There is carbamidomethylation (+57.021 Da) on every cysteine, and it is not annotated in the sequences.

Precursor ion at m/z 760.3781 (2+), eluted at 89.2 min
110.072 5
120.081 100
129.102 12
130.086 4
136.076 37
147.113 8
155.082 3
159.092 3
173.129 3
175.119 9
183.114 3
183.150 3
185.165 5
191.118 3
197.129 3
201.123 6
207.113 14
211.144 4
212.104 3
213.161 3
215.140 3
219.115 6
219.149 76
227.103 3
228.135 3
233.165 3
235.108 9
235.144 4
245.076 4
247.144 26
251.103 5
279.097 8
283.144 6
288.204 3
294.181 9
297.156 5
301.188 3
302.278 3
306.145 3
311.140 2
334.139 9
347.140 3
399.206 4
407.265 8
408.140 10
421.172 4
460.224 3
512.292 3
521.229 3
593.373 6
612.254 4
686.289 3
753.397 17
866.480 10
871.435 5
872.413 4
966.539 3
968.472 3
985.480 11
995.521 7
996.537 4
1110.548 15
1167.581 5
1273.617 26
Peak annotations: 120.081 = immonium F, 129.102 = y1-H2O, 130.086 = y1-NH3, 136.076 = immonium Y, 147.113 = y1, 185.165 = int. VL-CO, 213.161 = int. VL, 219.149 = a2, 245.076 = int. DE, 247.144 = b2, 251.103 = int. YD-CO, 279.097 = int. YD, 294.181 = y2, 347.140 = int. CSV, 407.265 = y3, 408.140 = int. YDE, 460.224 = int. ICSV, 753.397 = y6, 866.480 = y7, 995.521 = y8, 1110.548 = y9, 1273.617 = y10
Suggested sequence: FVYDEICSVLFK
Est. probability: 99%
Molecular formula: C72H106N14O20S
Precursor mass error: -0.8 ppm
Share of listed intensity explained: 68%
Taxon: Ectocarpus siliculosus
Stretches of unproven order: F1-V2, C7-V9

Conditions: Sampled organism(s): Ectocarpus siliculosus. Experimental condition: strain: Ec32; material: histones from isolated nuclei; extract: acid-extracted histones, SDS-PAGE gel band, protease digest. Enzyme: trypsin. Tandem mass spectra were obtained on Q Exactive HF-X by means of HCD fragmentation.